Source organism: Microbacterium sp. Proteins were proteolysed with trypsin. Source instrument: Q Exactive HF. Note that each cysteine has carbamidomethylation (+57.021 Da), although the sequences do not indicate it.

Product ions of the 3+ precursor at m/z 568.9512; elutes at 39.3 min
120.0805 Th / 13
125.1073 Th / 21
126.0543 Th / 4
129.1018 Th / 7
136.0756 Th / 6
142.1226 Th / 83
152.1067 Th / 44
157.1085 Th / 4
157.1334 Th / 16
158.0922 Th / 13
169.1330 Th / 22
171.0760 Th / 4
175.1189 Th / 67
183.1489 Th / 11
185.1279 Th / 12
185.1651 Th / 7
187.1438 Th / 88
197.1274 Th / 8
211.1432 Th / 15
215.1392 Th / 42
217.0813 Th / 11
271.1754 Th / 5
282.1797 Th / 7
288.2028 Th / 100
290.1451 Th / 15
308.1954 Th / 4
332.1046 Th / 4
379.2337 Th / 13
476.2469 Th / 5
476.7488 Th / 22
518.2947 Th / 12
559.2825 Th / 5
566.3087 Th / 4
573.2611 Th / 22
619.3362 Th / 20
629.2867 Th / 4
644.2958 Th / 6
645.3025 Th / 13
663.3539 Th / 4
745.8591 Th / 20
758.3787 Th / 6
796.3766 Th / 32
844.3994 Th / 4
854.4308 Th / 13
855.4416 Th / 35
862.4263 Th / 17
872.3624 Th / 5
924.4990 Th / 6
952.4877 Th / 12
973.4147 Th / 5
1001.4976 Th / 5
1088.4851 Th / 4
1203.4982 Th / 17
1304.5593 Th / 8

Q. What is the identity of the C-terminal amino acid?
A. R (arginine).

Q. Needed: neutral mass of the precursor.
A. Applying (m/z − 1.00728) × 3 yields 1703.832 Da.

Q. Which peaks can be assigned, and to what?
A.
175.1189: y1
288.2028: y2
518.2947: y4
619.3362: y5
862.4263: y7
566.3087: y9++
745.8591: y12++
796.3766: y13++
215.1392: b2
157.1085: y1-H2O
158.0922: y1-NH3
271.1754: y2-NH3
1001.4976: y8-NH3
197.1274: b2-H2O
187.1438: a2
217.0813: internal-TD

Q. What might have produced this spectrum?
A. {"LTDDELRNETTELR": "confident"}
Probable second peptide in the scan: ALPPLAPGEDR (2+, m/z 568.31): b2 185.1279, b3 282.1797, y2 290.1451, b4 379.2337, y5 573.2611, y6 644.2958, y8 854.4308